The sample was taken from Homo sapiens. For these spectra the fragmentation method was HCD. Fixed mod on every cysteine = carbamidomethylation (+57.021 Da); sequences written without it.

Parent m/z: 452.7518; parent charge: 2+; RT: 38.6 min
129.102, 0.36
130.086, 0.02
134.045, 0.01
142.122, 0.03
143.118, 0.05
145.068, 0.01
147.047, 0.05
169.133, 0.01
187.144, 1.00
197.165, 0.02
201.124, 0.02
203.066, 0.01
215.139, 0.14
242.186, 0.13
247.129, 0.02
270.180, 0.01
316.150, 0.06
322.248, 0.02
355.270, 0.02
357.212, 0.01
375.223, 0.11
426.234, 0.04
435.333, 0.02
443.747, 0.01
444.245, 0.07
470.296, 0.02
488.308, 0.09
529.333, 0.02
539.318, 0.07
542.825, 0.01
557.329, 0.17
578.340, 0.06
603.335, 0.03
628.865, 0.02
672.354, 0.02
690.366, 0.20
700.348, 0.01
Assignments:
134.045 → y(1) +D
247.129 → y(2) +L
375.223 → y(3) +K
488.308 → y(4) +L
603.335 → y(5) +D
690.366 → y(6) +S
215.139 → b(2) +TL
357.212 → y(3)-H2O
470.296 → y(4)-H2O
672.354 → y(6)-H2O
187.144 → a(2)
443.747 → precursor-H2O++
201.124 → internal LS
203.066 → internal SD
242.186 → internal LK
316.150 → internal LSD
355.270 → internal LKL
444.245 → internal SDLK
Proposed peptide: TLSDLKLD (high, 99%)
Modifications: none | Error: -2.5 ppm | Backbone bonds with an ion: 6 of 7 | Measured neutral mass: 903.489 Da | Order not fixed by the main ion series: T1-L2